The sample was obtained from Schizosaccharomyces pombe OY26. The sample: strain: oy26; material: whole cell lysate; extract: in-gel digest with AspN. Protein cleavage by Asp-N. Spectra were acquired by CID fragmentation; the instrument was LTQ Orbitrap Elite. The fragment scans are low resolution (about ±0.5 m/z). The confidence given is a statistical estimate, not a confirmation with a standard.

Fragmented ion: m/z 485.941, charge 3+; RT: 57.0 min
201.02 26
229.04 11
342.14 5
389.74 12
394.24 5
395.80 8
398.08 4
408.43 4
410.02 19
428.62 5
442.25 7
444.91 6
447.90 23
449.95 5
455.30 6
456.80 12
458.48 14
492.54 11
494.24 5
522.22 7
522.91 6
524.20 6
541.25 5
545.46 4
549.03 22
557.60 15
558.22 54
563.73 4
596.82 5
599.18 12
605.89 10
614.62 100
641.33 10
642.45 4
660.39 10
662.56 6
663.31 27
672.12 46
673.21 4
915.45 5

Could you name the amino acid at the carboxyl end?
L/I, that is, leucine or isoleucine.

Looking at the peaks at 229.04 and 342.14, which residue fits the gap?
Measured gap 113.10 versus residue mass 113.08: a match to leucine or isoleucine (L/I).

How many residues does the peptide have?
A total of 12 residues.

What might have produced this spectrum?
DLIAKHHFYAKI
Conf.: 99%
Alternative assignments: none

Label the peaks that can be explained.
* 614.62 = y10++
* 558.22 = y9++
* 663.31 = b11++
* 201.02 = a2
* 447.90 = y11+++
* 410.02 = y10+++
* 458.48 = y7++
* 389.74 = y6++
* 599.18 = b10++
* 229.04 = b2
* 641.33 = y5
* 660.39 = b6-H2O
* 522.22 = y8++
* 494.24 = y4
* 342.14 = b3
* 541.25 = b5
* 915.45 = y7
* 408.43 = b7++
* 642.45 = y5 isotope

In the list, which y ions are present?
y4, y5, y6, y7, y8, y9, y10 and y11.

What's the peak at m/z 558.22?
You are looking at y9++ at m/z 558.22, which corresponds to the last 9 residues (AKHHFYAKI), charge 2+.

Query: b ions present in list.
b2, b3, b5, b7, b10 and b11.